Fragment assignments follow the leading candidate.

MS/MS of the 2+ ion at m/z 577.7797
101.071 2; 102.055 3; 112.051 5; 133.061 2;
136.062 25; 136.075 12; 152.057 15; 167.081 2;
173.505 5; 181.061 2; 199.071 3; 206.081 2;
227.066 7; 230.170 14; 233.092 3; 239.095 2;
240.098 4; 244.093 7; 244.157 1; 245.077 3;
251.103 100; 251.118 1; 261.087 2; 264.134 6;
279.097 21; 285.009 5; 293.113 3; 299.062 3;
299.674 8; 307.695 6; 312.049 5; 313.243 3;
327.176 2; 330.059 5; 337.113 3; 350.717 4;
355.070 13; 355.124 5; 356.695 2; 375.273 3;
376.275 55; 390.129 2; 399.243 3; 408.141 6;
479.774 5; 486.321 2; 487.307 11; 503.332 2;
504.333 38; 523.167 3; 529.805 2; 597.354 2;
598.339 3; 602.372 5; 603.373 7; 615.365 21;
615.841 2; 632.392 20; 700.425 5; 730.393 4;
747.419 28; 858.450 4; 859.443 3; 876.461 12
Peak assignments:
101.071 imm(Q)
102.055 imm(E)
136.075 imm(Y)
227.066 internal ED-H2O
230.170 tag ion
244.093 internal DQ
245.077 internal ED
251.103 a2
261.087 b2-H2O
279.097 b2
293.113 internal YE
376.275 y1
390.129 b3-H2O
408.141 b3
486.321 y2-H2O
487.307 y2-NH3
504.333 y2
523.167 b4
615.365 y3-NH3
632.392 y3
730.393 y4-NH3
747.419 y4
858.450 y5-H2O
859.443 y5-NH3
876.461 y5
Candidate: DYEDQQK(tmt), 0.98
Mods: a TMT 6/10/11-plex tag on K7 | Molecular formula: C46[13C]4H76N11[15N]O19 | Precursor error: -0.5 ppm | Matched intensity: 68% | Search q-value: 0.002 | Protein: Fibrinogen alpha chain (FGA, P02671) | Species: Homo sapiens | Observed mass: 1153.545 Da | Order not shown by the fragments: D1-Y2

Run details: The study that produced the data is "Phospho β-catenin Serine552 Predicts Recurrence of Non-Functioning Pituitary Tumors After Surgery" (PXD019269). Sample origin: Homo sapiens. Phosphoproteomic comparison of non-functioning pituitary neuroendocrine tumours grouped as non-invasive/non-recurrent, invasive and recurrent, aiming to find phosphorylation markers of recurrence after surgery. Tumour lysates were pooled per subgroup, TMT 4-plex labelled, combined, fractionated into 12 fractions and each fraction run in duplicate. Recorded for this sample: material: pituitary tumour tissue; clinical group: non-functioning pituitary tumour; extract: TiO2 phosphopeptide enrichment; tmt channels: non-invasive/non-recurrent (126), invasive (127, 129), recurrent (130); fraction: bRPLC fraction 9. Proteins were cut into peptides with trypsin. Mass spectrometer LTQ Orbitrap, fragmentation HCD.